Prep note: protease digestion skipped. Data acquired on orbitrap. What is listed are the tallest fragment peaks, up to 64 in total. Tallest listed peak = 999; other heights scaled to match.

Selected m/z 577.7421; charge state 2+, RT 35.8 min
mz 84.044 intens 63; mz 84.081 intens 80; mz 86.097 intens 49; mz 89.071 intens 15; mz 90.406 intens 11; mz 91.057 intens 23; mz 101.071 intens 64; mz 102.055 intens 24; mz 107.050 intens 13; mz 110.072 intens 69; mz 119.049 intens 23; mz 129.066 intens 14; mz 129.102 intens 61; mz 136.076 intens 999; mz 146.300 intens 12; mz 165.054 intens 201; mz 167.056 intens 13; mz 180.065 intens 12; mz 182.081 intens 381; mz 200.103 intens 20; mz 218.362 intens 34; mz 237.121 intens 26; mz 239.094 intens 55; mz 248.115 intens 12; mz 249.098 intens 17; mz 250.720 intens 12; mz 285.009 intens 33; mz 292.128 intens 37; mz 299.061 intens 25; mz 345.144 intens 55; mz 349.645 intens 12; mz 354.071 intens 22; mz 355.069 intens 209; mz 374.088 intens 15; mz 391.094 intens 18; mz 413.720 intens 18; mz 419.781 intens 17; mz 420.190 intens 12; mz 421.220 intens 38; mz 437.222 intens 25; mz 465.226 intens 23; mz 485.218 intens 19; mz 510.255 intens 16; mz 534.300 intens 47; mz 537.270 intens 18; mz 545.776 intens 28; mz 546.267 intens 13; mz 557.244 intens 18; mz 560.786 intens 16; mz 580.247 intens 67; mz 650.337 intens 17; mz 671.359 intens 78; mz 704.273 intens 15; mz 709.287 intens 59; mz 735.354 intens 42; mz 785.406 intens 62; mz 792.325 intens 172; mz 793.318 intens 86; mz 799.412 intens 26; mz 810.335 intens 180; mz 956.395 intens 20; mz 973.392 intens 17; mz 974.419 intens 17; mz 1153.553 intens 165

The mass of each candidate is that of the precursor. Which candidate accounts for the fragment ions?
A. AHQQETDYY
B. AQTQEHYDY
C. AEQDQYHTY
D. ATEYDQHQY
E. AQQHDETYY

The answer is E. Match counts for b and y ions: 5 for A, 3 for B, 4 for C, 2 for D and 8 for E.

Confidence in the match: very strong
Interpreted peaks: 84.044 E-H2O immonium; 101.071 Q immonium; 102.055 E immonium; 110.072 H immonium; 136.076 Y immonium; 182.081 y1+; 200.103 b2+; 345.144 y2+; 437.222 a4+; 465.226 b4+; 580.247 b5+; 709.287 b6+; 792.325 b7-H2O+; 793.318 b7-NH3+; 810.335 b7+; 973.392 b8+